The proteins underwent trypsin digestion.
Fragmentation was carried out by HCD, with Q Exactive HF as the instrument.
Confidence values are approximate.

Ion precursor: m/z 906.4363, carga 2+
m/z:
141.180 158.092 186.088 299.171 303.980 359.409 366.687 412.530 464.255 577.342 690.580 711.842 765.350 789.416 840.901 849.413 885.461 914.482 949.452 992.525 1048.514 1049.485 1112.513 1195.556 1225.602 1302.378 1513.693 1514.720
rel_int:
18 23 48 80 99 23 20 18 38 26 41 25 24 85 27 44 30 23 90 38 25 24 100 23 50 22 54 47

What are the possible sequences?
NALSNSLYC[Carbamidomethyl]PDIM[Oxidation]LGK
Match confidence: 0.99
Alternatives: none in contention

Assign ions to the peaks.
464.255 y4, 577.342 y5 +I, 789.416 y7 +PD, 949.452 y8 +C[Carbamidomethyl], 1112.513 y9 +Y, 1225.602 y10 +L, 1513.693 y13 +SNS, 849.413 y15^2 +AL, 186.088 b2 +NA, 299.171 b3 +L, 1048.514 y9-64, 840.901 y15-17^2, 158.092 a2

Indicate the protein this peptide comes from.
Ubiquinol-cytochrome c reductase core protein 2a (uqcrc2a, F1QJE0), residues 191 to 206.

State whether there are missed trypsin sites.
Zero.